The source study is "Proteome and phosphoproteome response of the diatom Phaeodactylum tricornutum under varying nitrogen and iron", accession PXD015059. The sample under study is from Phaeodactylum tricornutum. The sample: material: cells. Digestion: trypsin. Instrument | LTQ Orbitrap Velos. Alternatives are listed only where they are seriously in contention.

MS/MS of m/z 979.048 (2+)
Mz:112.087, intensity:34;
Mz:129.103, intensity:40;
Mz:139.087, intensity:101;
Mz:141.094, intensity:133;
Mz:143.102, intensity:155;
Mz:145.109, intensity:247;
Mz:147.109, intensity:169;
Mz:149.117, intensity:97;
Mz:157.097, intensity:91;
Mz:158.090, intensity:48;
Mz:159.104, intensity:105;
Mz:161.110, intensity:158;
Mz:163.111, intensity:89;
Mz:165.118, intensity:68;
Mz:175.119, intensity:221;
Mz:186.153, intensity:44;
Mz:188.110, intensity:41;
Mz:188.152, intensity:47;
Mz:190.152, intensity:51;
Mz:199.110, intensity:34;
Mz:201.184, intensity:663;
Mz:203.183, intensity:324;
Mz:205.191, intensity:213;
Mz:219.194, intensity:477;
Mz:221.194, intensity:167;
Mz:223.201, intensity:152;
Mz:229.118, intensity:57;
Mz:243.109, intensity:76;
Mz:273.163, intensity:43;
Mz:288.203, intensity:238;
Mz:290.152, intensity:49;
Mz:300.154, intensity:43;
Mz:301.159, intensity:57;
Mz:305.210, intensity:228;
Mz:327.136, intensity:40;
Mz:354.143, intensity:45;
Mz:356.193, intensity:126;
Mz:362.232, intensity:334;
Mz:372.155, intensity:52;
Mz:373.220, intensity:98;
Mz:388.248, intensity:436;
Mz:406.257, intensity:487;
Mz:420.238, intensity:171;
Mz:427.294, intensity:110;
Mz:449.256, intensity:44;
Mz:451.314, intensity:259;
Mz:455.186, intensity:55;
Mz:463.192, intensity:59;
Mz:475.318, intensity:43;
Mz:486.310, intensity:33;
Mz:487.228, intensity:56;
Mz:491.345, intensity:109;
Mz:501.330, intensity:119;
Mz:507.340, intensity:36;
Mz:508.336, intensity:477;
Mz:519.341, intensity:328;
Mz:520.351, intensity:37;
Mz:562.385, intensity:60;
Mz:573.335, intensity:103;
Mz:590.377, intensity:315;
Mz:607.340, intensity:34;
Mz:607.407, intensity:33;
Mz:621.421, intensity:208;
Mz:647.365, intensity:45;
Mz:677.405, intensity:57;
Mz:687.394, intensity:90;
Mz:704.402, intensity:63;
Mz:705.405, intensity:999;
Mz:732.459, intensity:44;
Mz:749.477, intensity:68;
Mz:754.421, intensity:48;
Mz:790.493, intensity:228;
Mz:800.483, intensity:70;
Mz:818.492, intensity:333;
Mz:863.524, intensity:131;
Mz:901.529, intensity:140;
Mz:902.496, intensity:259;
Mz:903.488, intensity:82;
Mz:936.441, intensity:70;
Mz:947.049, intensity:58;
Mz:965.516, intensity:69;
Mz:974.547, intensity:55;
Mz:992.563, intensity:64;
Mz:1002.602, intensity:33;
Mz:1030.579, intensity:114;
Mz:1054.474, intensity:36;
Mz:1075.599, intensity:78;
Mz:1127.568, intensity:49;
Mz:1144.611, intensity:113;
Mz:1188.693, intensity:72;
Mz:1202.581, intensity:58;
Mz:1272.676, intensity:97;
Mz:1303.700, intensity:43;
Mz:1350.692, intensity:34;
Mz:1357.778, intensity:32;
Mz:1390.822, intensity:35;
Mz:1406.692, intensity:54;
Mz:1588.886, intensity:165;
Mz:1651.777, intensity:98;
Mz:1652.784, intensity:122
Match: [+304.2054]-TLADIM[+15.9949]ENQLGK[+304.2054]
Confidence: high, 99%
Chemical formula: C70[13C]14H145N21[15N]2O27S; Monoisotopic mass: 1956.0811 Da; Cleavages seen: 11 of 11; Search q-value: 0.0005; From protein: Dihydrolipoamide acetyltransferase component of pyruvate dehydrogenase complex (DHLTA_3, B7GDA9); Organism: Phaeodactylum tricornutum; Measured neutral mass: 1956.081 Da; Residues the ladder does not order: none
Ion assignments: 451.314 = y1 | 508.336 = y2 | 621.421 = y3 | 749.477 = y4 | 863.524 = y5 | 992.563 = y6 | 406.257 = b1 | 519.341 = b2 | 590.377 = b3 | 705.405 = b4 | 818.492 = b5 | 965.516 = b6 | 732.459 = y4-NH3 | 974.547 = y6-H2O | 1075.599 = y7-CH4SO | 1303.700 = y9-CH4SO | 1350.692 = y9-NH3 | 501.330 = b2-H2O | 687.394 = b4-H2O | 800.483 = b5-H2O | 901.529 = b6-CH4SO | 1144.611 = b8-CH4SO | 491.345 = a2 | 562.385 = a3 | 677.405 = a4 | 790.493 = a5 | 300.154 = int LAD | 356.193 = int NQL | 305.210 = intact tag